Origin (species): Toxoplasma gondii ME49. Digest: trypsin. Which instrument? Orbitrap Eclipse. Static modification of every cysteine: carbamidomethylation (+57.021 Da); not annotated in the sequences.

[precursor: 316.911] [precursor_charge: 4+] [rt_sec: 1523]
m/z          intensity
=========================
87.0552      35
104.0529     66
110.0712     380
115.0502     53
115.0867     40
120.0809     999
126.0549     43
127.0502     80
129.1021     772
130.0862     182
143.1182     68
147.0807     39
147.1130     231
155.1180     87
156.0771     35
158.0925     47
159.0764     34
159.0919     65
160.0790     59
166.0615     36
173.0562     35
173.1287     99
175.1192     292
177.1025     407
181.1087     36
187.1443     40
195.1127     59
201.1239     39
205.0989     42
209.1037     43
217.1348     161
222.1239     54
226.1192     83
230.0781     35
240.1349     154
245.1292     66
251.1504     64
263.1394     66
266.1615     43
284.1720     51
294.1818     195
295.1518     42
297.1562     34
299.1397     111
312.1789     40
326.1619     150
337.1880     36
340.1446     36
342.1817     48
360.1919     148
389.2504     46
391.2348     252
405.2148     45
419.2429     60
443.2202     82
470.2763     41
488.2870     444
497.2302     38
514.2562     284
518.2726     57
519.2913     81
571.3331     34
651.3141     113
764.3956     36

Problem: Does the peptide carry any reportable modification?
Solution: No reportable modification.

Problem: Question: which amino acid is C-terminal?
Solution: It is arginine (R).

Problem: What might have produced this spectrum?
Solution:
1. TGGDGLLHAMHR, probability 0.99

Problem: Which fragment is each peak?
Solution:
ion	m/z
immonium M	104.0529
immonium H	110.0712
y1-17	158.0925
b2	159.0764
y1	175.1192
internal-GGD	230.0781
y9(4+)	263.1394
y2-17	295.1518
y2	312.1789
y5(2+)	326.1619
internal-HAM	340.1446
y3	443.2202
y4-17	497.2302
y4	514.2562
y5	651.3141
y6	764.3956